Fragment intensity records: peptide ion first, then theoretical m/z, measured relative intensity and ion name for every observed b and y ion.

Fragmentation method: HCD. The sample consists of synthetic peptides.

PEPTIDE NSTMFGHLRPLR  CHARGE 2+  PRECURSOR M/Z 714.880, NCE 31
1254.641(26) = b11
1141.557(2) = b10
1126.630(5) = y9
1044.504(28) = b9
995.590(12) = y8
888.403(11) = b8
848.521(16) = y7
791.500(6) = y6
775.319(15) = b7
657.859(17) = y11(2+)
654.441(7) = y5
627.824(6) = b11(2+)
614.343(21) = y10(2+)
581.239(2) = b5
563.819(11) = y9(2+)
541.357(7) = y4
522.756(3) = b9(2+)
498.299(9) = y8(2+)
434.170(8) = b4
424.764(12) = y7(2+)
396.254(13) = y6(2+)
385.256(80) = y3
303.130(24) = b3
288.203(3) = y2
202.082(39) = b2
175.119(100) = y1

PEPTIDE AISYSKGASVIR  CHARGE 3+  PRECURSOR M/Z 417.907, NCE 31
1067.584(1) = y10
980.552(1) = y9
817.489(39) = y8
730.457(17) = y7
602.362(100) = y6
590.838(4) = y11(2+)
545.341(13) = y5
534.296(96) = y10(2+)
490.780(19) = y9(2+)
482.759(1) = b10(2+)
474.303(14) = y4
409.248(46) = y8(2+)
387.271(4) = y3
365.732(24) = y7(2+)
288.203(6) = y2
272.160(2) = b3
185.128(24) = b2
175.119(16) = y1

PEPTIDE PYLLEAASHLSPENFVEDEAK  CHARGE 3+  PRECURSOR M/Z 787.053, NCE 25
1377.653(4) = y12
1264.569(19) = y11
1182.615(13) = b11
1177.537(30) = y10
1095.583(4) = b10
1080.484(3) = y9
1050.018(27) = y19(2+)
993.476(24) = y18(2+)
982.499(4) = b9
951.442(6) = y8
936.934(19) = y17(2+)
872.413(13) = y16(2+)
845.440(3) = b8
837.399(17) = y7
836.894(6) = y15(2+)
801.376(5) = y14(2+)
761.880(6) = b14(2+)
757.860(5) = y13(2+)
704.859(3) = b13(2+)
690.330(13) = y6
689.330(2) = y12(2+)
687.371(6) = b6
640.338(2) = b12(2+)
632.788(6) = y11(2+)
616.334(12) = b5
591.811(53) = b11(2+)
591.262(10) = y5
589.272(50) = y10(2+)
548.295(22) = b10(2+)
491.753(32) = b9(2+)
487.292(17) = b4
476.225(1) = y8(2+)
462.219(6) = y4
374.207(70) = b3
347.193(8) = y3
261.123(100) = b2
218.150(14) = y2
147.113(7) = y1

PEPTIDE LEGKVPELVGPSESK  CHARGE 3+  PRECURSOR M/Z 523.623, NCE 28
1141.610(3) = y11
1042.542(31) = y10
1022.588(1) = b10
965.567(4) = b9
945.489(2) = y9
866.498(46) = b8
816.446(8) = y8
753.414(25) = b7
728.388(18) = y14(2+)
703.362(37) = y7
663.867(27) = y13(2+)
635.356(1) = y12(2+)
624.372(10) = b6
604.294(100) = y6
571.309(2) = y11(2+)
547.272(32) = y5
527.319(11) = b5
521.774(7) = y10(2+)
511.798(1) = b10(2+)
483.287(4) = b9(2+)
450.219(6) = y4
433.753(15) = b8(2+)
428.250(3) = b4
408.727(1) = y8(2+)
377.211(7) = b7(2+)
352.185(9) = y7(2+)
302.650(13) = y6(2+)
300.155(1) = b3
274.140(14) = y5(2+)
243.134(20) = b2
234.145(8) = y2
147.113(2) = y1

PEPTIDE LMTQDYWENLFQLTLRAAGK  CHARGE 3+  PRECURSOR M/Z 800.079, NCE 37
1646.901(21) = y14
1460.822(44) = y13
1331.779(52) = y12
1217.736(26) = y11
1104.652(100) = y10
962.999(11) = y16(2+)
957.584(97) = y9
905.486(7) = y15(2+)
829.525(94) = y8
823.954(16) = y14(2+)
730.915(12) = y13(2+)
716.441(83) = y7
666.393(13) = y12(2+)
615.394(21) = y6
502.310(24) = y5
346.208(11) = y4
275.171(16) = y3
245.132(51) = b2
204.134(26) = y2
147.113(12) = y1

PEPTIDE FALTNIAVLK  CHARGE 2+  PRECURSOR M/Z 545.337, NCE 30
942.598(19) = y9
871.561(56) = y8
830.477(1) = b8
758.477(54) = y7
731.409(1) = b7
660.372(1) = b6
657.429(23) = y6
547.287(1) = b5
543.386(7) = y5
471.803(1) = y9(2+)
436.284(9) = y8(2+)
433.245(3) = b4
430.302(14) = y4
379.742(1) = y7(2+)
359.265(10) = y3
332.197(9) = b3
329.218(1) = y6(2+)
260.197(14) = y2
219.113(100) = b2
147.113(9) = y1

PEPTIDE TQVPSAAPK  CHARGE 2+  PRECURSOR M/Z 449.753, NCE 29
797.452(1) = y8
669.393(43) = y7
655.341(1) = b7
570.325(88) = y6
473.272(4) = y5
426.235(10) = b4
386.240(2) = y4
335.200(1) = y7(2+)
329.182(10) = b3
315.203(5) = y3
285.666(8) = y6(2+)
244.166(26) = y2
230.114(100) = b2
147.113(2) = y1

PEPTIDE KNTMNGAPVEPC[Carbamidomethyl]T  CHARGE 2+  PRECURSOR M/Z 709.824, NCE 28
1042.499(52) = b10
913.456(12) = b9
717.335(23) = b7
702.313(13) = y6
646.298(3) = b6
506.192(3) = y4
377.149(100) = y3
280.096(17) = y2
120.066(11) = y1